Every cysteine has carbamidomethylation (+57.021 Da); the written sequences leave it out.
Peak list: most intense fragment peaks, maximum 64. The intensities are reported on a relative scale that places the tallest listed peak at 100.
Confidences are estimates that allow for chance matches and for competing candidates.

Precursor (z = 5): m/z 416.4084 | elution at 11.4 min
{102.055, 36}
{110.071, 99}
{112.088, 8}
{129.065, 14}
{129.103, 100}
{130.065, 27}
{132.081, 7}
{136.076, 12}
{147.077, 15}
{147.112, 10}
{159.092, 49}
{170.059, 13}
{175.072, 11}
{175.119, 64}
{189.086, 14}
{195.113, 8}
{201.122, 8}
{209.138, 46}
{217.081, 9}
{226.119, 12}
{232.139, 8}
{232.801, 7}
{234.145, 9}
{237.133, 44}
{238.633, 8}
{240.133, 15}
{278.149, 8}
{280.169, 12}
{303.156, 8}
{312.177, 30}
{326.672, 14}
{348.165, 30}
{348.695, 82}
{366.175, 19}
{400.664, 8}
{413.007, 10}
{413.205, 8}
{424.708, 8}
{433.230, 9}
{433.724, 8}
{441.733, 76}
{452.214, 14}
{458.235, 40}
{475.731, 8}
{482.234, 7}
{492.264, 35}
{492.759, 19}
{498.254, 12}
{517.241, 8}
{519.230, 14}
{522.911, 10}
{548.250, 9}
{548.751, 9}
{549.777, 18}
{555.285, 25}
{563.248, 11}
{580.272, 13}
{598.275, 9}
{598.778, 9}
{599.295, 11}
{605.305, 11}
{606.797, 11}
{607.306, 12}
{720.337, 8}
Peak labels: 129.103 (y1-H2O), 102.055 (a1), 240.133 (b2-H2O), 605.305 (y5), 147.112 (y1), 413.007 (precursor-NH3^5), 234.145 (y2), 598.275 (b5-NH3), 413.205 (b7-NH3++), 303.156 (y5++)
Leading candidate: EKDEIINQVM(ox)AEGEELSK
Estimated confidence: weak, 40%

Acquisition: Sampled organism(s): Arabidopsis thaliana. Recorded for this sample: strain: Col-0; material: seedling nuclei; time: 15-day-old seedlings; medium: MS medium with 1% sucrose; extract: nuclear protein extract. Protein digestion was performed with trypsin. Instrument: Q Exactive Plus.